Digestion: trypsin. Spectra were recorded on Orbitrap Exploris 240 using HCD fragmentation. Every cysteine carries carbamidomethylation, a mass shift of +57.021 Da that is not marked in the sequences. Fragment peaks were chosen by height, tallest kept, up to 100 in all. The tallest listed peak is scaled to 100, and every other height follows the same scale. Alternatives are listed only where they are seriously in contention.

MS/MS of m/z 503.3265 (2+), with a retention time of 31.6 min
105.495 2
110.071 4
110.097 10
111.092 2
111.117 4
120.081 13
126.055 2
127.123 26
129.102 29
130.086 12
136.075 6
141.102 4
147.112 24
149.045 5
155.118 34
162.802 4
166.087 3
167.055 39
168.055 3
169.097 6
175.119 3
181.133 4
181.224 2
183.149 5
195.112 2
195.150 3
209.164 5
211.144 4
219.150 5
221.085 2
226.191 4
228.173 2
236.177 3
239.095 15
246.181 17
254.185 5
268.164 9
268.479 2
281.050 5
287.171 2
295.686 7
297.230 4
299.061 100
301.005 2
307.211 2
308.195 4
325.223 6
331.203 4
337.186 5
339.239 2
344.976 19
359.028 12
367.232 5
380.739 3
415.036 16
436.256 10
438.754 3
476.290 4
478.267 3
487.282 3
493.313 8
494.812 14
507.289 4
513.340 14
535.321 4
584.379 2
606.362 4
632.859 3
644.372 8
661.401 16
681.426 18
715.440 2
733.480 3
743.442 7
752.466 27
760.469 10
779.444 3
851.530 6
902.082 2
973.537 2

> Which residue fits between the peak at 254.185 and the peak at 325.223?
The peaks are 71.038 apart, matching alanine (A) with residue mass 71.037.

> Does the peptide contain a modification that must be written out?
Yep: an acetaldehyde adduct on the N-terminus.

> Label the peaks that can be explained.
127.123 a(1); 129.102 y(1)-H2O; 130.086 y(1)-NH3; 141.102 AP-CO internal; 147.112 y(1); 155.118 b(1); 169.097 AP internal; 226.191 a(2); 236.177 b(2)-H2O; 246.181 y(2); 254.185 b(2); 268.164 VAP internal; 287.171 b(6)-NH3++; 295.686 b(6)++; 297.230 a(3); 307.211 b(3)-H2O; 308.195 b(3)-NH3; 325.223 b(3); 331.203 b(7)++; 337.186 APAP internal; 367.232 PAVV internal; 380.739 b(8)++; 436.256 PAPAV internal; 476.290 b(5)-NH3; 493.313 b(5); 494.812 parent-NH3++; 513.340 y(5); 535.321 PAPAVV internal; 584.379 y(6); 644.372 b(7)-NH3; 661.401 b(7); 681.426 y(7); 743.442 b(8)-NH3; 752.466 y(8); 760.469 b(8); 851.530 y(9)

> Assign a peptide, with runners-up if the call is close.
(+26)-KVAPAPAVVK
P(correct): 0.90

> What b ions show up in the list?
b1, b2, b3, b5, b6, b7 and b8.

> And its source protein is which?
Large ribosomal subunit protein eL8 (RPL7A, P62424), residues 11 to 20.

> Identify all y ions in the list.
y1, y2, y5, y6, y7, y8 and y9.